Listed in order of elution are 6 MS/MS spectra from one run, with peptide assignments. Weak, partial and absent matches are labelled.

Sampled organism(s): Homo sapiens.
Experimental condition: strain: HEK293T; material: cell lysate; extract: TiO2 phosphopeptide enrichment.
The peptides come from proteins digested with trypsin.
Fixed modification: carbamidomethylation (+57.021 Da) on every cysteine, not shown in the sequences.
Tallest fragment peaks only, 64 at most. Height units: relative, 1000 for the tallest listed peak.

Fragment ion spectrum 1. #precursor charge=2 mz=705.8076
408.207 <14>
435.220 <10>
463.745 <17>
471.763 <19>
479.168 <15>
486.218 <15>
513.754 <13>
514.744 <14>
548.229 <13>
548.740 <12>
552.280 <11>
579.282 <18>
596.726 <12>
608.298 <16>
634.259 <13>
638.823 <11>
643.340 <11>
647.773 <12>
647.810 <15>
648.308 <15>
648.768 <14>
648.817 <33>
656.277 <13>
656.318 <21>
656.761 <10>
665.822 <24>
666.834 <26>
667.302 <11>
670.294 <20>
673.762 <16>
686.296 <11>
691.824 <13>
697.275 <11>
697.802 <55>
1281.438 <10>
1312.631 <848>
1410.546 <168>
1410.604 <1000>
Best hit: ADS[Phospho]DRIQPSADR
Est. probability: 55%
Other contenders: none
Assigned peaks:
408.207 <14> (unassigned)
435.220 <10> (unassigned)
463.745 <17> (unassigned)
471.763 <19> (y(8) 2+)
479.168 <15> (unassigned)
486.218 <15> (unassigned)
513.754 <13> (unassigned)
514.744 <14> (unassigned)
548.229 <13> (unassigned)
548.740 <12> (unassigned)
552.280 <11> (unassigned)
579.282 <18> (unassigned)
596.726 <12> (unassigned)
608.298 <16> (unassigned)
634.259 <13> (unassigned)
638.823 <11> (unassigned)
643.340 <11> (unassigned)
647.773 <12> (unassigned)
647.810 <15> (unassigned)
648.308 <15> (unassigned)
648.768 <14> (unassigned)
648.817 <33> (unassigned)
656.277 <13> (unassigned)
656.318 <21> (unassigned)
656.761 <10> (unassigned)
665.822 <24> (unassigned)
666.834 <26> (unassigned)
667.302 <11> (unassigned)
670.294 <20> (y(11) 2+)
673.762 <16> (unassigned)
686.296 <11> (unassigned)
691.824 <13> (unassigned)
697.275 <11> (unassigned)
697.802 <55> (unassigned)
1281.438 <10> (unassigned)
1312.631 <848> (unassigned)
1410.546 <168> (unassigned)
1410.604 <1000> (precursor)

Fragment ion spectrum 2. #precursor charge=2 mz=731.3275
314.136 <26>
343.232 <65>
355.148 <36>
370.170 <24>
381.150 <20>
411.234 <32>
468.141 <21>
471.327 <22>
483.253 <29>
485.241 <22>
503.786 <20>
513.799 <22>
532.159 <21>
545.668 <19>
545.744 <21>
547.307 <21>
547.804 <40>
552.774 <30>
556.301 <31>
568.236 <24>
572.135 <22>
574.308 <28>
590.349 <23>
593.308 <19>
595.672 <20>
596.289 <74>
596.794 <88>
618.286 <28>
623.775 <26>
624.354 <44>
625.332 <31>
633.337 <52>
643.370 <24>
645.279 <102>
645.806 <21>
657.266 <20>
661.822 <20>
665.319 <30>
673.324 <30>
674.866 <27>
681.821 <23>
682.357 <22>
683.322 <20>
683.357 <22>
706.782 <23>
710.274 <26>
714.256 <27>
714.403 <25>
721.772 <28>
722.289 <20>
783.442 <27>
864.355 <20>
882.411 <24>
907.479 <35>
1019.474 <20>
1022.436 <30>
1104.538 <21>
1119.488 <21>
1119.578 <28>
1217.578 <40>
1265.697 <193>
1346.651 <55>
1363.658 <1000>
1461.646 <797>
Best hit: TAS[Phospho]QLS[Phospho]ENKPVK
Est. probability: 90%
Other contenders: none
Assigned peaks:
314.136 <26> (unassigned)
343.232 <65> (y(3))
355.148 <36> (unassigned)
370.170 <24> (b(4)-H3PO4)
381.150 <20> (unassigned)
411.234 <32> (unassigned)
468.141 <21> (b(4))
471.327 <22> (y(4))
483.253 <29> (b(5)-H3PO4)
485.241 <22> (unassigned)
503.786 <20> (unassigned)
513.799 <22> (unassigned)
532.159 <21> (unassigned)
545.668 <19> (unassigned)
545.744 <21> (unassigned)
547.307 <21> (unassigned)
547.804 <40> (unassigned)
552.774 <30> (y(9)-H2O 2+)
556.301 <31> (unassigned)
568.236 <24> (unassigned)
572.135 <22> (unassigned)
574.308 <28> (unassigned)
590.349 <23> (unassigned)
593.308 <19> (unassigned)
595.672 <20> (unassigned)
596.289 <74> (y(10)-H3PO4 2+)
596.794 <88> (y(10)-H3PO4 2+ M+1)
618.286 <28> (unassigned)
623.775 <26> (unassigned)
624.354 <44> (unassigned)
625.332 <31> (unassigned)
633.337 <52> (unassigned)
643.370 <24> (unassigned)
645.279 <102> (y(10) 2+)
645.806 <21> (unassigned)
657.266 <20> (unassigned)
661.822 <20> (unassigned)
665.319 <30> (unassigned)
673.324 <30> (unassigned)
674.866 <27> (unassigned)
681.821 <23> (unassigned)
682.357 <22> (unassigned)
683.322 <20> (unassigned)
683.357 <22> (unassigned)
706.782 <23> (unassigned)
710.274 <26> (unassigned)
714.256 <27> (unassigned)
714.403 <25> (y(6))
721.772 <28> (unassigned)
722.289 <20> (unassigned)
783.442 <27> (y(7)-H3PO4)
864.355 <20> (unassigned)
882.411 <24> (unassigned)
907.479 <35> (unassigned)
1019.474 <20> (unassigned)
1022.436 <30> (unassigned)
1104.538 <21> (y(9)-H2O)
1119.488 <21> (unassigned)
1119.578 <28> (unassigned)
1217.578 <40> (b(11)-H3PO4)
1265.697 <193> (unassigned)
1346.651 <55> (unassigned)
1363.658 <1000> (unassigned)
1461.646 <797> (unassigned)

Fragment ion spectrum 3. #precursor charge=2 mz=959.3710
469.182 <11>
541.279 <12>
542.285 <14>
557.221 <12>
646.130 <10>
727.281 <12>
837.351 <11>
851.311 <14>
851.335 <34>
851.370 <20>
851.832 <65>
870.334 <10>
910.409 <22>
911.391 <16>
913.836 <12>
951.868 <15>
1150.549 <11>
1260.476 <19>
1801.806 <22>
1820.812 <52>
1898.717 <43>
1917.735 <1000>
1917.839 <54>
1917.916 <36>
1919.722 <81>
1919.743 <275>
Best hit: TDPENTDY[Phospho]TMEHGATR
Est. probability: 70%
Other contenders: TDPENTDYT[Phospho]MEHGATR - 15%
The peaks do not settle the modification site.
Assigned peaks under the best match:
469.182 <11> (unassigned)
541.279 <12> (y(5))
542.285 <14> (unassigned)
557.221 <12> (b(5))
646.130 <10> (unassigned)
727.281 <12> (unassigned)
837.351 <11> (unassigned)
851.311 <14> (unassigned)
851.335 <34> (y(14) 2+)
851.370 <20> (unassigned)
851.832 <65> (y(14) 2+ M+1)
870.334 <10> (unassigned)
910.409 <22> (unassigned)
911.391 <16> (unassigned)
913.836 <12> (unassigned)
951.868 <15> (unassigned)
1150.549 <11> (unassigned)
1260.476 <19> (y(10))
1801.806 <22> (unassigned)
1820.812 <52> (unassigned)
1898.717 <43> (unassigned)
1917.735 <1000> (precursor)
1917.839 <54> (unassigned)
1917.916 <36> (unassigned)
1919.722 <81> (unassigned)
1919.743 <275> (unassigned)

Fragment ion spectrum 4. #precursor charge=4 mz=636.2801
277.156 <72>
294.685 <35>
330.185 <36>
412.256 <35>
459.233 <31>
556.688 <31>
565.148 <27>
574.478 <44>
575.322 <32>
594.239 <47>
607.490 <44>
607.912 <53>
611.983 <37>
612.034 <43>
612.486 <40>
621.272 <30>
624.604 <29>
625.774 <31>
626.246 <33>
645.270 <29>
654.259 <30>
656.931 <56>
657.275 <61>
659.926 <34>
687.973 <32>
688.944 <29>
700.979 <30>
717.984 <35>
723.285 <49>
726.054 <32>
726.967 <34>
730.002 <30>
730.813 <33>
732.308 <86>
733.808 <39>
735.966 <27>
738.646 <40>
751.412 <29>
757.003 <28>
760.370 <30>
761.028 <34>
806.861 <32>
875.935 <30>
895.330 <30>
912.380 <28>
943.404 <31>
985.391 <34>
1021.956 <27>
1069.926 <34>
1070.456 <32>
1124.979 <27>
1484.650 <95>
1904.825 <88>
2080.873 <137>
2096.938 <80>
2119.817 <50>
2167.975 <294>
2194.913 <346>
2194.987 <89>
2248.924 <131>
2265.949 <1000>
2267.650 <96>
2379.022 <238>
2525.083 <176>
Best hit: YLANIEQQHGNSGRNSESES[Phospho]NK
Est. probability: 35%
Other contenders: YLANIEQQHGNSGRNSES[Phospho]ESNK - 30%; YLANIEQQHGNSGRNS[Phospho]ESESNK - 20%
The peaks do not settle the modification site.
Assigned peaks under the best match:
277.156 <72> (b(2))
294.685 <35> (unassigned)
330.185 <36> (b(3)-H2O)
412.256 <35> (LANI internal)
459.233 <31> (unassigned)
556.688 <31> (unassigned)
565.148 <27> (unassigned)
574.478 <44> (unassigned)
575.322 <32> (b(5))
594.239 <47> (y(10) 2+)
607.490 <44> (unassigned)
607.912 <53> (unassigned)
611.983 <37> (unassigned)
612.034 <43> (unassigned)
612.486 <40> (unassigned)
621.272 <30> (unassigned)
624.604 <29> (unassigned)
625.774 <31> (unassigned)
626.246 <33> (unassigned)
645.270 <29> (unassigned)
654.259 <30> (unassigned)
656.931 <56> (unassigned)
657.275 <61> (unassigned)
659.926 <34> (unassigned)
687.973 <32> (unassigned)
688.944 <29> (unassigned)
700.979 <30> (unassigned)
717.984 <35> (unassigned)
723.285 <49> (y(13) 2+)
726.054 <32> (unassigned)
726.967 <34> (unassigned)
730.002 <30> (unassigned)
730.813 <33> (unassigned)
732.308 <86> (y(19) 3+)
733.808 <39> (unassigned)
735.966 <27> (unassigned)
738.646 <40> (unassigned)
751.412 <29> (unassigned)
757.003 <28> (unassigned)
760.370 <30> (unassigned)
761.028 <34> (unassigned)
806.861 <32> (y(15)-H3PO4 2+)
875.935 <30> (unassigned)
895.330 <30> (unassigned)
912.380 <28> (unassigned)
943.404 <31> (unassigned)
985.391 <34> (unassigned)
1021.956 <27> (unassigned)
1069.926 <34> (unassigned)
1070.456 <32> (unassigned)
1124.979 <27> (unassigned)
1484.650 <95> (y(14)-H3PO4)
1904.825 <88> (unassigned)
2080.873 <137> (y(18))
2096.938 <80> (b(19)-H2O)
2119.817 <50> (unassigned)
2167.975 <294> (y(20)-H3PO4)
2194.913 <346> (y(19))
2194.987 <89> (unassigned)
2248.924 <131> (y(20)-NH3)
2265.949 <1000> (y(20))
2267.650 <96> (unassigned)
2379.022 <238> (y(21))
2525.083 <176> (unassigned)

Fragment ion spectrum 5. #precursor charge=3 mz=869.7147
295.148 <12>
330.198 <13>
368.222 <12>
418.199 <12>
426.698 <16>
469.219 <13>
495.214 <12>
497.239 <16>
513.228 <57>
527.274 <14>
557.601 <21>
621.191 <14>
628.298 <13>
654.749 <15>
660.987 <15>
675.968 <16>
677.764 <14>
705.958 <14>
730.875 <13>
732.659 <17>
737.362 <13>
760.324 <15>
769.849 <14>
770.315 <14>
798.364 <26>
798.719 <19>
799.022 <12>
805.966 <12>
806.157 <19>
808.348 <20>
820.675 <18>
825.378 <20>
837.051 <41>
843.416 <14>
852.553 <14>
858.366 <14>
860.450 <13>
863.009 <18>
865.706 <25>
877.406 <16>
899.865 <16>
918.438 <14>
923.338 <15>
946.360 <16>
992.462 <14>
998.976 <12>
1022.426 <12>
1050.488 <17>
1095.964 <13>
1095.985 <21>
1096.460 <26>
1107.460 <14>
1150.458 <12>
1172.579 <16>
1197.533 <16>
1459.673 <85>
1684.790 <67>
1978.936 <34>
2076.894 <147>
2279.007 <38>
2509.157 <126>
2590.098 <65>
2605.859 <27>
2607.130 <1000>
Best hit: DTLSNPQS[Phospho]PQPSPY[Phospho]NSPKPQHK
Est. probability: 55%
Other contenders: DTLSNPQS[Phospho]PQPSPYNS[Phospho]PKPQHK - 25%; DTLSNPQS[Phospho]PQPS[Phospho]PYNSPKPQHK - 5%
The peaks do not settle the modification site.
Assigned peaks under the best match:
295.148 <12> (unassigned)
330.198 <13> (unassigned)
368.222 <12> (unassigned)
418.199 <12> (unassigned)
426.698 <16> (unassigned)
469.219 <13> (unassigned)
495.214 <12> (unassigned)
497.239 <16> (unassigned)
513.228 <57> (b(5)-H2O)
527.274 <14> (unassigned)
557.601 <21> (unassigned)
621.191 <14> (unassigned)
628.298 <13> (b(6))
654.749 <15> (unassigned)
660.987 <15> (unassigned)
675.968 <16> (unassigned)
677.764 <14> (unassigned)
705.958 <14> (unassigned)
730.875 <13> (unassigned)
732.659 <17> (unassigned)
737.362 <13> (unassigned)
760.324 <15> (unassigned)
769.849 <14> (unassigned)
770.315 <14> (unassigned)
798.364 <26> (unassigned)
798.719 <19> (unassigned)
799.022 <12> (unassigned)
805.966 <12> (unassigned)
806.157 <19> (unassigned)
808.348 <20> (unassigned)
820.675 <18> (unassigned)
825.378 <20> (b(8)-H3PO4)
837.051 <41> (precursor-H3PO4 3+)
843.416 <14> (unassigned)
852.553 <14> (unassigned)
858.366 <14> (unassigned)
860.450 <13> (unassigned)
863.009 <18> (unassigned)
865.706 <25> (unassigned)
877.406 <16> (y(15)-H3PO4 2+)
899.865 <16> (unassigned)
918.438 <14> (unassigned)
923.338 <15> (b(8))
946.360 <16> (unassigned)
992.462 <14> (unassigned)
998.976 <12> (unassigned)
1022.426 <12> (unassigned)
1050.488 <17> (b(10)-H3PO4)
1095.964 <13> (y(18) 2+)
1095.985 <21> (unassigned)
1096.460 <26> (y(18) 2+ M+1)
1107.460 <14> (unassigned)
1150.458 <12> (unassigned)
1172.579 <16> (unassigned)
1197.533 <16> (unassigned)
1459.673 <85> (y(12))
1684.790 <67> (y(14))
1978.936 <34> (y(17)-H3PO4)
2076.894 <147> (y(17))
2279.007 <38> (unassigned)
2509.157 <126> (unassigned)
2590.098 <65> (unassigned)
2605.859 <27> (unassigned)
2607.130 <1000> (precursor)

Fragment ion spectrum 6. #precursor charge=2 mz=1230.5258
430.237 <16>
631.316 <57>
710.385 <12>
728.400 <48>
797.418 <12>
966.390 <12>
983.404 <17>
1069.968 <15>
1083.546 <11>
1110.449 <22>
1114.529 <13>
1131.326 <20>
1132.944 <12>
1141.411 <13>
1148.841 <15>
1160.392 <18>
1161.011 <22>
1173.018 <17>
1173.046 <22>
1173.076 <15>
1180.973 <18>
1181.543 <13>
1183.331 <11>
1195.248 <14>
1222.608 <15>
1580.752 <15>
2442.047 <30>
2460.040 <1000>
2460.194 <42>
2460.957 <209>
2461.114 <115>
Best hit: ALSSAVQAS[Phospho]PTSPGGSPSS[Phospho]PSSGQR
Est. probability: 10%
Other contenders: ALSSAVQASPTS[Phospho]PGGSPSS[Phospho]PSSGQR - 10%; ALSSAVQASPTSPGGS[Phospho]PSS[Phospho]PSSGQR - 10%; ALSSAVQAS[Phospho]PTSPGGS[Phospho]PSSPSSGQR - 5%
The peaks do not settle the modification site.
Assigned peaks under the best match:
430.237 <16> (b(5))
631.316 <57> (y(6))
710.385 <12> (b(8)-H2O)
728.400 <48> (b(8))
797.418 <12> (b(9)-H3PO4)
966.390 <12> (y(19) 2+)
983.404 <17> (unassigned)
1069.968 <15> (unassigned)
1083.546 <11> (unassigned)
1110.449 <22> (unassigned)
1114.529 <13> (unassigned)
1131.326 <20> (unassigned)
1132.944 <12> (unassigned)
1141.411 <13> (unassigned)
1148.841 <15> (unassigned)
1160.392 <18> (unassigned)
1161.011 <22> (unassigned)
1173.018 <17> (unassigned)
1173.046 <22> (unassigned)
1173.076 <15> (unassigned)
1180.973 <18> (unassigned)
1181.543 <13> (precursor-H3PO4 2+)
1183.331 <11> (unassigned)
1195.248 <14> (unassigned)
1222.608 <15> (unassigned)
1580.752 <15> (unassigned)
2442.047 <30> (unassigned)
2460.040 <1000> (precursor)
2460.194 <42> (unassigned)
2460.957 <209> (unassigned)
2461.114 <115> (unassigned)